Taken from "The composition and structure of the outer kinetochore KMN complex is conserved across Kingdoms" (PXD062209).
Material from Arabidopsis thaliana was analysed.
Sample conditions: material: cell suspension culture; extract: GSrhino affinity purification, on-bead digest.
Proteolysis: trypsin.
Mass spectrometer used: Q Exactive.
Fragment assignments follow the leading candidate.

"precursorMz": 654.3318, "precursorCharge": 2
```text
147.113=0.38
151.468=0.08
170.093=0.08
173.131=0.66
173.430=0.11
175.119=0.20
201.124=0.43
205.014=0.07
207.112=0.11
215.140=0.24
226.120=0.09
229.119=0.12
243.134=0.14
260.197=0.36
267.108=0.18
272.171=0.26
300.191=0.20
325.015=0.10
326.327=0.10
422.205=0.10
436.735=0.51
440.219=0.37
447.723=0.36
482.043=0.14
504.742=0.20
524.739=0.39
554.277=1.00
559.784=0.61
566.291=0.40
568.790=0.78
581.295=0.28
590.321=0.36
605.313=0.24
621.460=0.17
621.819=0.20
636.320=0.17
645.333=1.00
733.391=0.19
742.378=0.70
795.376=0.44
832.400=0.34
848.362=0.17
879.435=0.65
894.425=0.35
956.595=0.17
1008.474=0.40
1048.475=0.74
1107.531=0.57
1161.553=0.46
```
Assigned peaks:
m/z 147.113: y(1)
m/z 260.197: y(2)
m/z 605.313: y(5)
m/z 742.378: y(6)
m/z 879.435: y(7)
m/z 440.219: y(7)(2+)
m/z 1008.474: y(8)
m/z 504.742: y(8)(2+)
m/z 554.277: y(9)(2+)
m/z 201.124: b(2)
m/z 300.191: b(3)
m/z 566.291: b(5)
m/z 832.400: b(7)
m/z 1048.475: b(9)
m/z 524.739: b(9)(2+)
m/z 1161.553: b(10)
m/z 173.131: a(2)
m/z 645.333: p-H2O(2+)
m/z 215.140: EI-CO internal
m/z 229.119: VE internal
m/z 243.134: EI internal
m/z 267.108: EH internal
Ranking:
1. SIVEHHESEIK: 99%
Elemental formula: C56H90N16O20
Theoretical neutral mass: 1306.6517 Da
Intensity explained: 59%
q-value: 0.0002